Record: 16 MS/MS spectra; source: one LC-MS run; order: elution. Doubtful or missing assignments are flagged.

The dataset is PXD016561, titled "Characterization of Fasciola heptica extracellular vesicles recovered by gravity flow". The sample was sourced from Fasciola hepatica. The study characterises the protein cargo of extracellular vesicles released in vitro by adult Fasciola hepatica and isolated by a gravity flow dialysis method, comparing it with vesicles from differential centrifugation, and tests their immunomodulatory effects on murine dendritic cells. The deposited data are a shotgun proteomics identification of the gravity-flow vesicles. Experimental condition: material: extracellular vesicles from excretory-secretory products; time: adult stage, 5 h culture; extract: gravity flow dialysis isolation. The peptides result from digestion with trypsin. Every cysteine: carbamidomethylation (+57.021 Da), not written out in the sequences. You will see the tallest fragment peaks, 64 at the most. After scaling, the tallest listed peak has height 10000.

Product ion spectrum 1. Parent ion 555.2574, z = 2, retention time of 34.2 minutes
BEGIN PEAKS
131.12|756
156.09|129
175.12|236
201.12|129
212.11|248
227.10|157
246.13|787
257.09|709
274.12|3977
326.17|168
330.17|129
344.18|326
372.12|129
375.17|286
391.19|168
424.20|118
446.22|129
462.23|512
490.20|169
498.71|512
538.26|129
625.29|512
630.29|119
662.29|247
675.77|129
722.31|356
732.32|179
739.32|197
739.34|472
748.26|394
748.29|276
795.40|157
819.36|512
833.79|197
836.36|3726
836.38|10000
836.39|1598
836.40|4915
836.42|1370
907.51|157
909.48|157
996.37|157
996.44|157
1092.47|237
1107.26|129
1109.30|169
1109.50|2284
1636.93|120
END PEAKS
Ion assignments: y1+ = 175.12 | y7+ = 836.39 | y8+ = 996.44 | y8++ = 498.71 | b2+ = 274.12 | y7-NH3+ = 819.36 | y8-NH3++ = 490.20 | a2+ = 246.13 | precursor+ = 1109.50
Candidate: ICVTM[Oxidation]DQAR
P(correct): 40%

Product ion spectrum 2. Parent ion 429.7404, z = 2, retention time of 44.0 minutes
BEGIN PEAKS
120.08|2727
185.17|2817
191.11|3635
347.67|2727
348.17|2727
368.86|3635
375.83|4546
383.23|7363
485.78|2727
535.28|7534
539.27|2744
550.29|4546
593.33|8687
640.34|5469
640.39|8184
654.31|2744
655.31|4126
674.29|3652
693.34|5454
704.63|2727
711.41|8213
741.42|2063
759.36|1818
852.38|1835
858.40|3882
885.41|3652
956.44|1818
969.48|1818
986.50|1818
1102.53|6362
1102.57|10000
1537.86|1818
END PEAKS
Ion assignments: none
Candidate: unassigned

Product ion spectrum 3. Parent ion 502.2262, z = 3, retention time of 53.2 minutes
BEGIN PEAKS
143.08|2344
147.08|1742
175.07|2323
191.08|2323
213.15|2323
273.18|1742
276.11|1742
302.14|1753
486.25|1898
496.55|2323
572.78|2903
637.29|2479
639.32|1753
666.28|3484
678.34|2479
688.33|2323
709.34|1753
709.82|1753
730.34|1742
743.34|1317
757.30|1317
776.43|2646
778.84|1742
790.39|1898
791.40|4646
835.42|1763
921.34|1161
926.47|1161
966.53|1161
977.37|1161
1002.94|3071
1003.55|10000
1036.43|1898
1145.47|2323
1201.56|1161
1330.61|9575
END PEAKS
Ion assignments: y6+ = 688.33 | y7+ = 835.42 | y11+ = 1330.61 | b2+ = 175.07 | b8+ = 977.37 | precursor-NH3+++ = 496.55
Candidate: SSWDGHFCAVNPK
P(correct): 40%

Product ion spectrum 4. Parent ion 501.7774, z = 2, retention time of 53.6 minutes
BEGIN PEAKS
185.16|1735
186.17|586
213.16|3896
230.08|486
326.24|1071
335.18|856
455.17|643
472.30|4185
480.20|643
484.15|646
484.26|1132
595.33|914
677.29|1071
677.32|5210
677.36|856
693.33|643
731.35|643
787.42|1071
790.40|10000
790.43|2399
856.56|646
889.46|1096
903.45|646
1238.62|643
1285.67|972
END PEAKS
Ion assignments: none
Candidate: unknown

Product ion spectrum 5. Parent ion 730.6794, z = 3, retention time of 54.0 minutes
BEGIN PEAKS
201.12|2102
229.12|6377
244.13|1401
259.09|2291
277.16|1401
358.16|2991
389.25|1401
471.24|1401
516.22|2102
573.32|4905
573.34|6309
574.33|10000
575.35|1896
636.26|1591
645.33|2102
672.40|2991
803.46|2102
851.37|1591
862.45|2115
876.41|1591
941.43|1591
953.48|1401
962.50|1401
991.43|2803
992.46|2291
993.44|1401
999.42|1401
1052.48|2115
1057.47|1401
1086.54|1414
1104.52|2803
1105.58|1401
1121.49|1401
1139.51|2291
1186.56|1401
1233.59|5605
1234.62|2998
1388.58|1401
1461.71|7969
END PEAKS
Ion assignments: none
Candidate: unknown

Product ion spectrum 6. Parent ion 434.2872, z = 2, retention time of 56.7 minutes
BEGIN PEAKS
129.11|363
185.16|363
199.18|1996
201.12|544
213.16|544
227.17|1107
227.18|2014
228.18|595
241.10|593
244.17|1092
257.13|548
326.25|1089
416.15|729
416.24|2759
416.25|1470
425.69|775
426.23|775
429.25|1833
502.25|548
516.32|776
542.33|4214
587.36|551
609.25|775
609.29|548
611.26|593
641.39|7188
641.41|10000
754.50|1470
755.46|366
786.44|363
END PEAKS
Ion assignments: y5+ = 542.33 | y6+ = 641.41 | y7+ = 754.50 | b2+ = 227.18 | b3+ = 326.25 | a2+ = 199.18
Candidate: ILVPQAVK
P(correct): 60%

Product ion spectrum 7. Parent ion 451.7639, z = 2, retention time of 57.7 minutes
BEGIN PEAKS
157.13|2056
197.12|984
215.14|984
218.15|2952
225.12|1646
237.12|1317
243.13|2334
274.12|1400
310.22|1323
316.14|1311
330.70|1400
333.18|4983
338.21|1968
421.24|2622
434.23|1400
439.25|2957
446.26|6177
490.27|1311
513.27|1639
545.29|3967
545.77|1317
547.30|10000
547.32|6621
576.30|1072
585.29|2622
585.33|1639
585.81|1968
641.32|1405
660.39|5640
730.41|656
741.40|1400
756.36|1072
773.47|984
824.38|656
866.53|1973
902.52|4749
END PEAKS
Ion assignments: none
Candidate: no reliable match

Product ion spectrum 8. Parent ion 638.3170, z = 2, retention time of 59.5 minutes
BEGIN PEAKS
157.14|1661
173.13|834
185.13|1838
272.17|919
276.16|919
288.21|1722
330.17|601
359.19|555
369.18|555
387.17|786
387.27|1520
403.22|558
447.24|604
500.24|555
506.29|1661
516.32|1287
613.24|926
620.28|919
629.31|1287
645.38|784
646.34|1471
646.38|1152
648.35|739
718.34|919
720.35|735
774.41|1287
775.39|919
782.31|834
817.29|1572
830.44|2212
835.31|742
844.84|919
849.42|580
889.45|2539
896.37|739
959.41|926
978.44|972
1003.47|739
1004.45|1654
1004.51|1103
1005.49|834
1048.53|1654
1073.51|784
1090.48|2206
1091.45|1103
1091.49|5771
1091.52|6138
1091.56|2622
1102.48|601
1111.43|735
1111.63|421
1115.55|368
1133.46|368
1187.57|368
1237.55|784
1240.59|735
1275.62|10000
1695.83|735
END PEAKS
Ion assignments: none
Candidate: unknown

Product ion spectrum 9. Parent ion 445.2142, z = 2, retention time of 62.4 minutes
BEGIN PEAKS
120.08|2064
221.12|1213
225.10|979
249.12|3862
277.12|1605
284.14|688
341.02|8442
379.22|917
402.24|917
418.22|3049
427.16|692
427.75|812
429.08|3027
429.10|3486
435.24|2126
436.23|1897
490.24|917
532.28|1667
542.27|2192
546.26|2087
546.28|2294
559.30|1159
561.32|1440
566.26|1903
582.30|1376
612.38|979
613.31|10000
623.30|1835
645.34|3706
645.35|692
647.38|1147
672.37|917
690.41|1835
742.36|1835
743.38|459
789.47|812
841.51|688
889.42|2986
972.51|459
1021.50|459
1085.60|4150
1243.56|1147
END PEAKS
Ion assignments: none
Candidate: none found

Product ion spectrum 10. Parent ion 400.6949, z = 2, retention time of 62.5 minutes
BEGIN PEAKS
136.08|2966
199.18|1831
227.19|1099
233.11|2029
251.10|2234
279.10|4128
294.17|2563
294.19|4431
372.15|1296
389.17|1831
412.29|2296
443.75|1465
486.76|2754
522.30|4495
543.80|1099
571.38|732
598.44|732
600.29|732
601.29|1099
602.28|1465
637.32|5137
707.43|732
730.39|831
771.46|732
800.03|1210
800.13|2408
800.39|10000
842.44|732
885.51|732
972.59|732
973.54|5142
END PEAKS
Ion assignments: none
Candidate: unknown

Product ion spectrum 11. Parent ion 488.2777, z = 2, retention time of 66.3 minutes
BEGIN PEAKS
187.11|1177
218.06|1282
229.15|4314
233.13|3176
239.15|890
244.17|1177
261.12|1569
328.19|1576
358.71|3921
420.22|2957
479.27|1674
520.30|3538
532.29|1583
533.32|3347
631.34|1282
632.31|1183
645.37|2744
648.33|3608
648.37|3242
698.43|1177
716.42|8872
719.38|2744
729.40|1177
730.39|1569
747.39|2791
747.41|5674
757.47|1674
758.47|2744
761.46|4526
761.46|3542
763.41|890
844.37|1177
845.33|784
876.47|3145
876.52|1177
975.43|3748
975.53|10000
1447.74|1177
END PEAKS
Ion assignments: y2+ = 244.17 | b2+ = 187.11 | b7+ = 631.34 | y3-NH3+ = 328.19 | precursor-H2O++ = 479.27
Candidate: SVKSTGATPK
P(correct): 40%

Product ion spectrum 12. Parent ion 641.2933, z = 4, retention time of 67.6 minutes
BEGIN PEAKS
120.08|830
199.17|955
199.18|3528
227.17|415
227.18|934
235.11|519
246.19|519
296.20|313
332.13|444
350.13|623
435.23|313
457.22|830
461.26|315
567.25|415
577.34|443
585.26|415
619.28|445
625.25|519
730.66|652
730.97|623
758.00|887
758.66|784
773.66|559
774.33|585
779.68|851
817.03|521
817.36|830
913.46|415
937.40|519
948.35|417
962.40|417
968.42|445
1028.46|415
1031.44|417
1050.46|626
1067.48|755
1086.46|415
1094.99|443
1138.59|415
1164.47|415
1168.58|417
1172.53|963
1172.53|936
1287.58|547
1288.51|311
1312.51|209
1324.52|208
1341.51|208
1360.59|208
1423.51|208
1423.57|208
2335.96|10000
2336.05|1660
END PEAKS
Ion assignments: none
Candidate: unassigned

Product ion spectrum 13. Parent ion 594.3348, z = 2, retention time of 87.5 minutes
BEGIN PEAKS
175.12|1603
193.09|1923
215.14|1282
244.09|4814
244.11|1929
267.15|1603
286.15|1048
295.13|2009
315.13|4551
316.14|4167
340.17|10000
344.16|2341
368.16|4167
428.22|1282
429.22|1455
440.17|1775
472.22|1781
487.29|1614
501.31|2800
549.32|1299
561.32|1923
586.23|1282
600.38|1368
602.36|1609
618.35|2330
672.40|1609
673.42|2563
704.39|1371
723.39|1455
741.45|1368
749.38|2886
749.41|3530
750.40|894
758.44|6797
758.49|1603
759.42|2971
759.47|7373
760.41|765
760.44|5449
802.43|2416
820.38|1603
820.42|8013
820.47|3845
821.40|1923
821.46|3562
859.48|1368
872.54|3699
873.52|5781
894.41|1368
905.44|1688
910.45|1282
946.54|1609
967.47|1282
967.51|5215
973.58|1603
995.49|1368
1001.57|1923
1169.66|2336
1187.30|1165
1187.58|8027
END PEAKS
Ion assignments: none
Candidate: no reliable match

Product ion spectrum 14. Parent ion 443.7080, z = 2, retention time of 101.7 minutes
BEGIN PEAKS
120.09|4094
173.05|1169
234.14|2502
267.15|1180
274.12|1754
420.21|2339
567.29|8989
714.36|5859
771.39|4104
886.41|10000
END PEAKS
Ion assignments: none
Candidate: unassigned

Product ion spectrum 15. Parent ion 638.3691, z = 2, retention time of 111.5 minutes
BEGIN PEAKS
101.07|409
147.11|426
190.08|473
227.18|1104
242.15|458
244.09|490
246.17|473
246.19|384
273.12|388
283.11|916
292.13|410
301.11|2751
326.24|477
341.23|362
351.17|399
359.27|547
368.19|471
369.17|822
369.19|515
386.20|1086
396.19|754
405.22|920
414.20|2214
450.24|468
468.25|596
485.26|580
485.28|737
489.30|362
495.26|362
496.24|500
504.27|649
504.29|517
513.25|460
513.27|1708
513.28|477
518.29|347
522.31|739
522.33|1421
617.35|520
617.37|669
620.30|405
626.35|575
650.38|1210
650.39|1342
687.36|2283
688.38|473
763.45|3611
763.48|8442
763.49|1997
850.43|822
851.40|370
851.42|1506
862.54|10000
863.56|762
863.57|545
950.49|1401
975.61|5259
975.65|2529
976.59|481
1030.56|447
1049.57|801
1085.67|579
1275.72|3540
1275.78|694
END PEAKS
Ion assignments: none
Candidate: no peptide assigned

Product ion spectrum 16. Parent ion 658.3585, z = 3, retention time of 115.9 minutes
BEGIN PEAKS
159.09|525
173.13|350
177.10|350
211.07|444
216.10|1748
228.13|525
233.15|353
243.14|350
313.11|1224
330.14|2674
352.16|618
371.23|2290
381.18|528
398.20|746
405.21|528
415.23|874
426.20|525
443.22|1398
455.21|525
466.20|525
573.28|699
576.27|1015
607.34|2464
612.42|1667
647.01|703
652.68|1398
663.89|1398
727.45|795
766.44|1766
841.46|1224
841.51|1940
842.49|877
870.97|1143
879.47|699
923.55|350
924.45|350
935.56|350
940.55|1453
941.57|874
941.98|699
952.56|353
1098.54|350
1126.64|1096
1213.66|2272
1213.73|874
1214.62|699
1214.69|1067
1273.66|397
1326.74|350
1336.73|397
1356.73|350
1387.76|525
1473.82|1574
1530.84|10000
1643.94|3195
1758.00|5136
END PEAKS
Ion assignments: none
Candidate: unknown